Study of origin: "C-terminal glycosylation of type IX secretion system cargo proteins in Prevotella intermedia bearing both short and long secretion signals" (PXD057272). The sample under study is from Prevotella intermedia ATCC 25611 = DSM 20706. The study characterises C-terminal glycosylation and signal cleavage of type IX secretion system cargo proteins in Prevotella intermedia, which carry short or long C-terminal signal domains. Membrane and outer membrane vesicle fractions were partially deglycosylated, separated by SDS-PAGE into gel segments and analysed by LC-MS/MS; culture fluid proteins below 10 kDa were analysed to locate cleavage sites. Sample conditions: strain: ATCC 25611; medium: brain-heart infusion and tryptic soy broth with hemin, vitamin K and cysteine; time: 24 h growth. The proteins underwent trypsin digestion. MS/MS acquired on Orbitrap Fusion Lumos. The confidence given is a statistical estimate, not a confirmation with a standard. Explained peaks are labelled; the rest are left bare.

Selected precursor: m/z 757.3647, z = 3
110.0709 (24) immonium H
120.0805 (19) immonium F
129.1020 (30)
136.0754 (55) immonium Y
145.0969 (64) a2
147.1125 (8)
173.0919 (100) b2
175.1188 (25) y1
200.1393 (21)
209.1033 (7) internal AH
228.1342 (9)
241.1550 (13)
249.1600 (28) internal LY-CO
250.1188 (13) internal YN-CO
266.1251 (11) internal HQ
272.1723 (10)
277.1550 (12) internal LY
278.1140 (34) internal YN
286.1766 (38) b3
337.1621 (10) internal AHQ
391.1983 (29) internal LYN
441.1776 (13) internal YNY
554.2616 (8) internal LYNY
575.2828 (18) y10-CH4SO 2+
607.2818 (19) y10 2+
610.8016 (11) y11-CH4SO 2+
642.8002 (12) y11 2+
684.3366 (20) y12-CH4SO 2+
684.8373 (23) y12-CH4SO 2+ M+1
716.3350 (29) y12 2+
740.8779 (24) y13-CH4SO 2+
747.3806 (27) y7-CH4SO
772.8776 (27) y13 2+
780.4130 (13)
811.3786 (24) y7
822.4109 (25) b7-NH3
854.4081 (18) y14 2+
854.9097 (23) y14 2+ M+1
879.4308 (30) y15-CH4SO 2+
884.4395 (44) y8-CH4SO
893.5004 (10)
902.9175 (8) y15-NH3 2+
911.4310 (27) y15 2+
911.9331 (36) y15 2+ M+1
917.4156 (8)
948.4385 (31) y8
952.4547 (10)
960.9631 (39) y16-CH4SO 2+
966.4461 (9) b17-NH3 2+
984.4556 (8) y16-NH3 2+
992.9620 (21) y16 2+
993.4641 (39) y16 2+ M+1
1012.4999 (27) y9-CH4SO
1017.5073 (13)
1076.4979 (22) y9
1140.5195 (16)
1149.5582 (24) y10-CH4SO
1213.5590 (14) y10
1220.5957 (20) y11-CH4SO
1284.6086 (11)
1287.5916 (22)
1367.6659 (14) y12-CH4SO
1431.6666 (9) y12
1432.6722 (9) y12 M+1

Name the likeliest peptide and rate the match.
TALYNYLFAHQHGGEM(ox)VFR 0.99

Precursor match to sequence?
The theoretical m/z is 757.3652, which gives an error of -0.7 ppm.

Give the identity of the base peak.
The ion b2 gives the peak at m/z 173.0919; it corresponds to the first 2 residues (TA), charge 1+.

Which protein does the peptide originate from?
Glutamate--tRNA ligase (gltX, A0A2A6EF76), residues 25 to 43.

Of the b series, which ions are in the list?
b2 and b3.